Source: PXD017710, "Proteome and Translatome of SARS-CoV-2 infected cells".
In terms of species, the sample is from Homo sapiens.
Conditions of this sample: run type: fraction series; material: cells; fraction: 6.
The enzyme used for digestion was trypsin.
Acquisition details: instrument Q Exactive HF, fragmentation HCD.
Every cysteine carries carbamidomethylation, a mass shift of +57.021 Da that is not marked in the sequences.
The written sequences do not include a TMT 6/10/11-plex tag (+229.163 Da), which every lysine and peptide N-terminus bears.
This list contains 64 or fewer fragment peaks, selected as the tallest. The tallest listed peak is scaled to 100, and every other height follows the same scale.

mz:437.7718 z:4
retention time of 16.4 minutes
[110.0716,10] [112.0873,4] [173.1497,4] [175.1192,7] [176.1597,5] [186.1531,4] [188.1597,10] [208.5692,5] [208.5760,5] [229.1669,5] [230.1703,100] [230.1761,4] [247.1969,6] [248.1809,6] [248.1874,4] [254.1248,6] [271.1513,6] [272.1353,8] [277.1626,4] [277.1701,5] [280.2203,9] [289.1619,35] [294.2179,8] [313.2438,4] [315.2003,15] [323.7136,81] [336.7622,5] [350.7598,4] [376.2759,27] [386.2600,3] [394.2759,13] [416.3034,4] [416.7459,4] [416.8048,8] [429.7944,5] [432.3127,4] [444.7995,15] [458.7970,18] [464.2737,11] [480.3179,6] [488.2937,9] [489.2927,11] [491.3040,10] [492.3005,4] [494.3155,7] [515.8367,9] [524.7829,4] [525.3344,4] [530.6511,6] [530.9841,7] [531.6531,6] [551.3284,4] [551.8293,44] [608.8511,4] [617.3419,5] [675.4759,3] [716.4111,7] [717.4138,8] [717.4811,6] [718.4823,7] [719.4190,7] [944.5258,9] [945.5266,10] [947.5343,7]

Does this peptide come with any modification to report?
The answer is no.

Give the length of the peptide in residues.
Residues: 9.

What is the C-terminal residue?
It is lysine (K).

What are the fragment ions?
376.2759 = y1+, 323.7136 = y3++, 416.7459 = y5++, 524.7829 = y7++, 294.2179 = b1++, 350.7598 = b2++, 394.2759 = b3++, 458.7970 = b4++, 494.3155 = b5++, 551.8293 = b6++, 608.8511 = b7++, 315.2003 = y3-NH3++, 112.0873 = Imm-R-NH3, 230.1703 = tag ion

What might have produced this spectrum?
KLSEADNRK (0.99)